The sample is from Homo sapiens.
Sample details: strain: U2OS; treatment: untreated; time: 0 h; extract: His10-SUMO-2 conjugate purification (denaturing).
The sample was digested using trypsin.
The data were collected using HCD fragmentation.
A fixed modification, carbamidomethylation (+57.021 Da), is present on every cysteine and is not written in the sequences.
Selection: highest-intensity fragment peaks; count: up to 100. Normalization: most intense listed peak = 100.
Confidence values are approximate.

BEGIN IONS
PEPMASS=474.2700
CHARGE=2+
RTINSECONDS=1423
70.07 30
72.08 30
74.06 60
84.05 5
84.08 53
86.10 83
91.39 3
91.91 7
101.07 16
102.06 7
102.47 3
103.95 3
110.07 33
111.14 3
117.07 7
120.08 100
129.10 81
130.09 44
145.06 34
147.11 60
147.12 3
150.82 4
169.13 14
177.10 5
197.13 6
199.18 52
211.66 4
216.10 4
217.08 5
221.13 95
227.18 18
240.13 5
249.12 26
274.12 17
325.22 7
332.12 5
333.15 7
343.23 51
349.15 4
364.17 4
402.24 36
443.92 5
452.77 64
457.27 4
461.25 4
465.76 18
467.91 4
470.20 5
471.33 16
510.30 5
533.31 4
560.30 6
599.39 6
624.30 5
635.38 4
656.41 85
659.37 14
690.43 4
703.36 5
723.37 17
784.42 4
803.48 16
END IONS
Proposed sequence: [Carbamyl]-TFGQKPVK
Confidence in the match: 0.99
Other contenders: none in contention
Modifications: carbamylation on the N-terminus | Formula: C43H70N12O12 | Calculated monoisotopic mass: 946.5236 Da | Error: +1.9 ppm | Intensity explained: 61% | Neutral mass: 946.525 Da | Order not fixed by the main ion series: P6-V7
Ion assignments:
y1+	147.11
y3+	343.23
y4+	471.33
y5+	599.39
y6+	656.41
y7+	803.48
y7++	402.24
b1+	145.06
b3+	349.15
y1-H2O+	129.10
y1-NH3+	130.09
y3-H2O+	325.22
b2-H2O+	274.12
a1+	117.07
prec-NH3++	465.76
int(PV-CO)	169.13
int(PV)	197.13
int(FGQ)	333.15
int(FGQK)	461.25
Imm-P	70.07
Imm-V	72.08
Imm-T	74.06
Imm-Q-NH3	84.05
Imm-K-NH3	84.08
Imm-Q	101.07
Imm-F	120.08